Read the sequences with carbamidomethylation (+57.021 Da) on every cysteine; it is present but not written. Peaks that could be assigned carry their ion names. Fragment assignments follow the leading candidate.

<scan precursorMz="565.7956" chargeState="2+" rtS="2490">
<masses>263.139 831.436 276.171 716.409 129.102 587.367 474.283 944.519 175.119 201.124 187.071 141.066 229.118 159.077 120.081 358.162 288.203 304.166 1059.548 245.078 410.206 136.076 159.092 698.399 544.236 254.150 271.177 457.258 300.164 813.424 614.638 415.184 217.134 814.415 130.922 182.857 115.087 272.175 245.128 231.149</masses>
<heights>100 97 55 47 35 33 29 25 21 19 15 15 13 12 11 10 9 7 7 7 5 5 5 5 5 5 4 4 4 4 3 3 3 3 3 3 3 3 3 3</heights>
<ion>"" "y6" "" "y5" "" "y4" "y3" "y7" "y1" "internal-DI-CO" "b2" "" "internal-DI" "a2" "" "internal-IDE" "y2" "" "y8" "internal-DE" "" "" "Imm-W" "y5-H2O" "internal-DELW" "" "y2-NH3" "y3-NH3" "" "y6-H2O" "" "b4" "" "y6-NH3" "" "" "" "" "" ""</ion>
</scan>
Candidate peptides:
1. ADIDELWLR	99%
Formula: C51H79N13O16; Mass error: -0.1 ppm; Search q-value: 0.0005; From protein: Eukaryotic translation initiation factor 4E (CDC33, P07260); Residues: 124-132

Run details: The sample is from Saccharomyces cerevisiae. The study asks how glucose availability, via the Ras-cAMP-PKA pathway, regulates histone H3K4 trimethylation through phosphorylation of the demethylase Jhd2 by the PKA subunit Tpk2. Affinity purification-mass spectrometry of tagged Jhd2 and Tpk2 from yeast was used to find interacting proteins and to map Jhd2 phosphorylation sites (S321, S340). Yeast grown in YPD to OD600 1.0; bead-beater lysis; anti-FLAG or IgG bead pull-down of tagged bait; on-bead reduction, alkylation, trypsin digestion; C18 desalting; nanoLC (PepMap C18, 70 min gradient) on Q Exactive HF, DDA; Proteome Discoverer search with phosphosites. Sample conditions: material: affinity-purified protein complexes from cell lysate; medium: YPD rich medium; time: grown to OD600 1.0; extract: anti-FLAG or IgG bead affinity purification, on-bead trypsin digest. Digestion enzyme: trypsin. Instrument: Q Exactive HF (fragmentation by HCD).